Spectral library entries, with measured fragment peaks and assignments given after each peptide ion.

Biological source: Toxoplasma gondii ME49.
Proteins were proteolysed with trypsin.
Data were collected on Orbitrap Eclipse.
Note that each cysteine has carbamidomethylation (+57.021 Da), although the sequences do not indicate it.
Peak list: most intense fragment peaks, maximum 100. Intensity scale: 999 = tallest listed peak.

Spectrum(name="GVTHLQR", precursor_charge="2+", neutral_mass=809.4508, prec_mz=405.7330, mass=[72.080,74.060,84.044,84.080,86.096,101.071,102.054,110.071,112.086,116.070,120.080,129.102,130.086,136.075,141.102,147.112,150.066,153.102,155.080,157.084,157.097,157.133,158.092,166.061,167.092,169.097,171.112,173.128,175.119,181.096,181.497,183.113,185.128,187.144,193.108,195.087,199.107,201.124,211.118,213.086,213.122,221.103,222.088,223.155,226.118,239.114,242.150,249.133,251.150,252.134,258.146,270.142,271.140,277.164,284.173,286.150,288.157,288.203,293.928,297.161,303.178,305.675,306.660,318.682,327.688,329.193,349.198,351.175,352.198,355.183,361.196,367.210,382.215,387.199,388.208,389.202,395.203,396.727,397.220,399.234,412.232,416.261,444.222,508.292,524.250,527.256,532.331,536.293,541.273,546.173,553.223,553.320,610.342,612.311,626.325,636.356,637.341,647.358,654.367,709.366], h=[195,123,57,120,149,28,26,345,68,32,35,999,22,184,123,43,24,24,25,22,213,111,41,27,48,91,79,27,351,22,23,29,44,28,24,72,113,27,75,22,23,48,34,50,33,196,40,24,75,39,26,33,128,641,19,71,22,57,27,73,204,27,23,66,392,256,20,22,95,47,22,47,24,25,54,20,44,53,21,41,34,765,48,26,19,65,35,49,379,30,28,495,57,176,59,60,56,45,707,63], label=["imm(V)","imm(T)","imm(Q-17)","","imm(L/I)","imm(Q)","","imm(H)","imm(R-17)","","","a2","","","","","","","","","b2","","y1-17","","","","","internal VT-28","y1","","","internal VT-18","","","","","","internal VT","internal TH-28","","","internal TH-18","","internal HL-28","","internal TH","internal LQ","","internal HL","","b3","","","y4^2+","","y2-17","","","","","y2","","","","y5^2+","","","","internal THL","","","a4","","","","","b4","parent-18^2+","parent-17^2+","y3-17","","y3","","b5","","","","y4-17","","","","y4","","","","","y5-17","","y5",""])
Posterior probability: 0.99

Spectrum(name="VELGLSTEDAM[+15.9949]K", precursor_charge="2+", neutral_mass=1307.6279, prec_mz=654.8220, mass=[102.055,110.071,129.102,130.086,136.076,143.118,147.113,157.097,171.113,175.119,181.520,183.077,183.113,197.128,200.103,201.123,215.139,225.124,229.119,243.135,244.165,269.187,270.180,276.139,284.198,294.148,297.182,300.156,301.189,342.203,365.186,367.238,371.230,380.190,399.225,400.222,410.267,413.243,416.215,433.153,455.263,467.291,475.218,480.213,484.314,486.179,504.191,512.308,533.795,545.261,570.366,591.243,609.253,646.305,674.296,710.302,733.337,741.380,754.443,761.305,779.322,797.334,797.502,812.459,837.394,846.418,868.398,869.438,885.431,903.440,909.514,910.417,929.507,931.423,949.427,967.439,983.481,996.544,1016.524,1062.510,1080.521,1109.637,1127.567,1145.567,1209.569], h=[47,51,70,23,23,53,53,27,54,23,106,25,38,35,67,682,65,50,999,31,23,23,33,22,55,135,40,70,57,64,145,28,56,26,129,26,25,52,55,28,103,33,31,119,36,31,35,33,34,36,43,26,77,130,37,270,430,26,68,23,52,696,36,58,28,112,24,25,30,521,158,202,85,24,60,715,44,71,430,43,486,51,26,53,43], label=["imm(E)","","y1-18","y1-17","","internal LG-28","y1","","internal LG","","","","","","","a2","internal EL-28","internal EL-18","b2","internal EL","","","","y2-18","internal LGL","y2","","internal ELG","y3-64","b3","y3","","a4","","b4","","","","y4-64","internal STED","","","y9-18^2+","y4","a5","","","b5","","y5-64","","y5-18","y5","parent-17^2+","","y6","y7-64","","","","y7-18","y7","","","","y8-64","","","","y9-64","","y8","","","y9-18","y9","","","y10-64","y10-18","y10","","","y11-64","y11"])
Posterior probability: 0.99

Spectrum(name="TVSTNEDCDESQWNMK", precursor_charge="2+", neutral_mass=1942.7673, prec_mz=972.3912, mass=[116.071,122.602,128.107,129.102,130.065,130.086,138.055,143.081,147.113,153.634,159.091,161.091,168.065,171.077,173.092,173.129,175.119,181.521,189.087,199.071,201.124,204.087,216.098,226.083,244.093,262.410,270.145,276.066,278.154,285.119,288.157,294.316,301.128,303.132,309.112,327.129,345.141,353.184,359.123,371.195,375.170,392.198,404.180,405.110,432.175,432.241,468.210,485.231,486.226,529.196,530.174,547.202,558.325,561.254,578.279,587.276,597.260,612.591,620.209,685.390,688.326,689.313,706.338,735.231,783.529,793.371,807.380,822.269,904.426,908.478,922.418,932.415,951.306,1037.441,1057.555,1161.496,1164.385,1166.391,1179.457,1180.446,1197.474,1294.474,1295.481,1312.501,1388.642,1423.545,1441.540,1538.545,1555.587,1613.721,1656.615,1725.656,1726.612,1743.665], h=[27,22,26,88,46,75,96,41,134,29,52,67,37,118,32,999,32,60,84,38,499,79,155,33,116,32,115,43,228,49,133,36,54,75,35,41,51,33,67,119,110,450,36,44,140,49,57,38,37,50,48,77,46,61,640,40,52,38,41,63,38,110,234,48,50,501,57,65,57,110,328,47,54,397,61,53,42,54,46,95,643,58,80,930,50,136,491,85,421,53,144,68,65,383], label=["","","","y1-18","","y1-17","","","y1","","imm(W)","internal ST-28","","internal ST-18","","a2","","","internal ST","","b2","","internal TN","internal NE-18","internal NE","","b3-18","internal DC","y2","internal STN-18","b3","","internal WN","internal STN","","internal TNE-18","internal TNE","","internal NED","b4-18","y3-17","y3","","internal EDC","internal WNM","","","","b5-17","","","","","y4-17","y4","","","","","","","y5-17","y5","","","y6","","","","","y7","","","y8","","","","","y9-18","y9-17","y9","","y10-17","y10","","","y11","","y12","","","y14-18","","y14"])
Posterior probability: 0.99